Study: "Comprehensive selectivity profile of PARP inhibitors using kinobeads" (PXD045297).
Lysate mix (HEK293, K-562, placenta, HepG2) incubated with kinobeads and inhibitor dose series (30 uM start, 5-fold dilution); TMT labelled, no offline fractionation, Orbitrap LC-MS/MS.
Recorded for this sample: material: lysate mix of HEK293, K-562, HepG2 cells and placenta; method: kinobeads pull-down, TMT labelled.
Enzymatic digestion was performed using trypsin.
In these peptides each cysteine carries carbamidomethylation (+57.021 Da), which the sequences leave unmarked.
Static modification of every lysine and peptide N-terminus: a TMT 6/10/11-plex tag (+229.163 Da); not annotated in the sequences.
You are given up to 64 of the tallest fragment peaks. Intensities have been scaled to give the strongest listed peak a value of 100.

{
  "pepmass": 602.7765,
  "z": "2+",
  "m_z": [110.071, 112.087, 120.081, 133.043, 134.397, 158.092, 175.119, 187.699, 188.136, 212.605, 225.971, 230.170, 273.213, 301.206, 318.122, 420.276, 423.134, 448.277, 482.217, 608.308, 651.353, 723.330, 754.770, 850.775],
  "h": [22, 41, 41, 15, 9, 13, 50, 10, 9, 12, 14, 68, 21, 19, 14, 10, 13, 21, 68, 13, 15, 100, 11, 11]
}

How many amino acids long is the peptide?
It has 7 residues.

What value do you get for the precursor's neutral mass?
The neutral mass is 1203.538 Da, from (m/z − 1.00728) × 2.

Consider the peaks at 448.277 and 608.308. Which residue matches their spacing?
Here the gap is 160.031, a match for cysteine (C) with carbamidomethylation with its residue mass of 160.031.

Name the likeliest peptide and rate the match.
AFCDFCR [very likely, 95%]

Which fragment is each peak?
112.087 imm R-NH3 | 120.081 imm F | 133.043 imm C(cam) | 158.092 y1-NH3 | 175.119 y1 | 230.170 tag ion | 273.213 a1 | 301.206 b1 | 318.122 y2-NH3 | 420.276 a2 | 423.134 int. FCD | 448.277 b2 | 482.217 y3 | 608.308 b3 | 723.330 b4

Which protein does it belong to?
Serine/threonine-protein kinase B-raf (BRAF, P15056), residues 246 to 252.

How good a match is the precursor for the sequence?
The mass error is +1.4 ppm, as the calculated m/z is 602.7757.

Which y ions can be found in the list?
y1 and y3.

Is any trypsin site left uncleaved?
Missed sites: 0.